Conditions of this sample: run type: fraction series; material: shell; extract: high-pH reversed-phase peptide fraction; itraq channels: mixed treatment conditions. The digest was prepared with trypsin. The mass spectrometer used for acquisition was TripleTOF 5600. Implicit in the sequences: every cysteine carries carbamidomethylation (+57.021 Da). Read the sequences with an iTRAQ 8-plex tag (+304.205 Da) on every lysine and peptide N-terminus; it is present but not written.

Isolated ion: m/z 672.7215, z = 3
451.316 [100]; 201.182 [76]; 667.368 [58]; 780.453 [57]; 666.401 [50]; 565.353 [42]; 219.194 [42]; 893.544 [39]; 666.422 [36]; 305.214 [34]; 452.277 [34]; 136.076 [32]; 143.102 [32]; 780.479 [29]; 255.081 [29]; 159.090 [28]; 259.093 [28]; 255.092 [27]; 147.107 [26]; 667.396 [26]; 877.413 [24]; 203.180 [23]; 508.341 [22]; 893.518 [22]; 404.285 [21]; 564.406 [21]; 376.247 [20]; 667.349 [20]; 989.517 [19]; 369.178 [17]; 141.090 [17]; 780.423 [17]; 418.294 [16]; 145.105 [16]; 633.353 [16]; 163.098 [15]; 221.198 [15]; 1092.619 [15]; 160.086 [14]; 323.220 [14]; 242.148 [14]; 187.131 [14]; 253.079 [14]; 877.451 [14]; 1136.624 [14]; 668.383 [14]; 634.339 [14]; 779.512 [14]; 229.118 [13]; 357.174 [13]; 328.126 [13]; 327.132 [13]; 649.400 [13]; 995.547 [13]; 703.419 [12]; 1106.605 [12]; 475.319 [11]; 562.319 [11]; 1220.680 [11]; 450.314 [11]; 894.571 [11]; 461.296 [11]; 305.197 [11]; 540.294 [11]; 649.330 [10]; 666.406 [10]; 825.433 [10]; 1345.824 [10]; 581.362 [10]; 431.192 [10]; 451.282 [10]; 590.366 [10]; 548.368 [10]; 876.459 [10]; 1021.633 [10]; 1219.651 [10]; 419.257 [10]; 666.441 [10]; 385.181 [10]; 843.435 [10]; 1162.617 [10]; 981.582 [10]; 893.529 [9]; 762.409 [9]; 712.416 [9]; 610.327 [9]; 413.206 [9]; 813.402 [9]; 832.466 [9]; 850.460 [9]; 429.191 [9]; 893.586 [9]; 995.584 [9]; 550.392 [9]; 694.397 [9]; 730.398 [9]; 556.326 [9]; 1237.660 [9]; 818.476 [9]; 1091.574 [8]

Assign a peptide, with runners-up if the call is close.
#1 FSQIIQDTITNK: 0.99

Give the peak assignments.
451.316 (y1); 565.353 (y2); 666.406 (y3); 995.584 (y6); 562.319 (y7++); 452.277 (b1); 667.368 (b3); 780.453 (b4); 893.544 (b5); 1136.624 (b7); 1237.660 (b8); 1106.605 (y7-NH3); 666.401 (y9-H2O++); 1219.651 (b8-H2O); 357.174 (internal IQD)

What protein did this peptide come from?
Peroxidase (Ahy_B06g085187, A0A444YTT6), residues 36 to 47.

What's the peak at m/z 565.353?
The m/z 565.353 peak is y2, meaning the last 2 residues (NK), charge 1+.